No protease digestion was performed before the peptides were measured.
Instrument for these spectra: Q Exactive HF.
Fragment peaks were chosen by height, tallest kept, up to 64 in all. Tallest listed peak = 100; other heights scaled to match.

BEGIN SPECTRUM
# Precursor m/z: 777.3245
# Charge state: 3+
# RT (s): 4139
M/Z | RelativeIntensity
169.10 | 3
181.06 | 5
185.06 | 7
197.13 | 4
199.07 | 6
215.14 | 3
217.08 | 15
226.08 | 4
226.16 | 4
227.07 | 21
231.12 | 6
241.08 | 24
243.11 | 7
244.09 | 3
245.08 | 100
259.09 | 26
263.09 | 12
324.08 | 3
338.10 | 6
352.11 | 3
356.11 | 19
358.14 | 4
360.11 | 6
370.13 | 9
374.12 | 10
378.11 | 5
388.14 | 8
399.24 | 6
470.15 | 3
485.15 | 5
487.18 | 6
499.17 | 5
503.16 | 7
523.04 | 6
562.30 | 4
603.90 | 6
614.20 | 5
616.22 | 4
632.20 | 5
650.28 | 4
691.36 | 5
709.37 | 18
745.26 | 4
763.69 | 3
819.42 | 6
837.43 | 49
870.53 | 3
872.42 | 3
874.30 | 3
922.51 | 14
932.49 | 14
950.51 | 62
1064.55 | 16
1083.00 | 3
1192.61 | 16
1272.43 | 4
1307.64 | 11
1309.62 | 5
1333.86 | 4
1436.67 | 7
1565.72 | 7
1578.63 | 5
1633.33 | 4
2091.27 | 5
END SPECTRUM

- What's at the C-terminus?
  Aspartate (D)

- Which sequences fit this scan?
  {"ELRYFQINQDEEEEEDED": "very strong"}

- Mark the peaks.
  245.08 y2-H2O+, 950.51 b7+, 837.43 b6+, 259.09 int EE, 241.08 int EE-H2O, 356.11 int DEE-H2O, 709.37 b5+, 1192.61 b9+, 1064.55 b8+, 922.51 a7+, 932.49 b7-H2O+, 263.09 y2+, 1307.64 b10+, 374.12 int DEE, 370.13 int EEE-H2O, 388.14 int EEE, 1565.72 b12+, 1436.67 b11+, 503.16 int DEEE, 243.11 int NQ, 360.11 y3-H2O+, 819.42 b6-H2O+, 399.24 b3+, 487.18 int NQDE, 378.11 y3+, 691.36 b5-H2O+, 562.30 b4+, 358.14 int NQD, 244.09 int QD, 215.14 a2+